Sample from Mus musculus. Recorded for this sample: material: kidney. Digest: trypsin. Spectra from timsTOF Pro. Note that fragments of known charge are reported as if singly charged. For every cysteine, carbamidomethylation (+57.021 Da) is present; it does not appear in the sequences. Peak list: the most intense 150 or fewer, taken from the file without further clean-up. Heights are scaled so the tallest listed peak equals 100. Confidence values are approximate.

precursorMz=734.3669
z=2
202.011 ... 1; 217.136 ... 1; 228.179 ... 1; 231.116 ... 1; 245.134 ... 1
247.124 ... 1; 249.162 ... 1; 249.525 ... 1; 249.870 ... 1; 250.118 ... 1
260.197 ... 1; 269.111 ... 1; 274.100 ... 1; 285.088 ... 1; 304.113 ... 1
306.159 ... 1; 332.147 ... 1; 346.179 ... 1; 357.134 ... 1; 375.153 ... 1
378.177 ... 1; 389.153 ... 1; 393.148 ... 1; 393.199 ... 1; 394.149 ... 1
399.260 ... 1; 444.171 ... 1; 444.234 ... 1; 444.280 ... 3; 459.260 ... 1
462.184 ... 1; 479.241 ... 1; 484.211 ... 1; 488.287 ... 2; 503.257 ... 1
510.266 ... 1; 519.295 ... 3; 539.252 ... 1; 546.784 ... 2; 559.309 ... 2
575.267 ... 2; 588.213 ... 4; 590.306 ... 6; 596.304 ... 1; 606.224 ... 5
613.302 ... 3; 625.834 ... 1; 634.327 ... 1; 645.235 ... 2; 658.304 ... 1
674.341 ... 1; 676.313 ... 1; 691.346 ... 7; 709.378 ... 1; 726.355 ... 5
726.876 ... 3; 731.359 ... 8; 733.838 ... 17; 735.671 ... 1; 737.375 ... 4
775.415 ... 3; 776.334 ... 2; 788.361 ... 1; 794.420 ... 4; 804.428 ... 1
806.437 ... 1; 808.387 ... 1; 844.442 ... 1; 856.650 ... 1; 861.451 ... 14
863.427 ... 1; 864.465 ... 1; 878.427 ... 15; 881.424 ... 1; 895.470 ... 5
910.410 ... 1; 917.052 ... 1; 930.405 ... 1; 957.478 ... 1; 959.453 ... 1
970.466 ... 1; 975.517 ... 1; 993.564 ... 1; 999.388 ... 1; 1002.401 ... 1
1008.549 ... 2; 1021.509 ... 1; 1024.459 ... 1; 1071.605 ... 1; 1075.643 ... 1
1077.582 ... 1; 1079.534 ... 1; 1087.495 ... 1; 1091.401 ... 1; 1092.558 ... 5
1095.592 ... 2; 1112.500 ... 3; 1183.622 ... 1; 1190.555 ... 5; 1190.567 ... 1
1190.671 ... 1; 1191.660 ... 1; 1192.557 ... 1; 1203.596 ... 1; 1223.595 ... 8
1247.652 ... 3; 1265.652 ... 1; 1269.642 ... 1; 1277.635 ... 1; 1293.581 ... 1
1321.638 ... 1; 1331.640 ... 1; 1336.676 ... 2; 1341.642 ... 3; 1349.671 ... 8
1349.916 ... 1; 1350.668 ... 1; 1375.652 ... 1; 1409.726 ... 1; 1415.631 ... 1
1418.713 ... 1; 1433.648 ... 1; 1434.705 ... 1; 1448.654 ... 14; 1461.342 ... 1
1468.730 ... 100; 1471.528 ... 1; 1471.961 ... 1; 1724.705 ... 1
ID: MLMK(hib)FGDDPVTK
Conf.: probable, 90%
Modified residues: hydroxyisobutyrylation on K4 | Matched intensity: 18% | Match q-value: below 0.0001 | Precursor neutral mass: 1466.719 Da
Annotation:
444.280: y4
559.309: y5 +D
674.341: y6 +D
731.359: y7 +G
878.427: y8 +F
1092.558: y9 +K(hib)
546.784: y9 2+
1223.595: y10 +M
1336.676: y11 +L
245.134: b2 +ML
590.306: b4 +MK(hib)
737.375: b5 +F
1024.459: b8 +GDD
217.136: a2
709.378: a5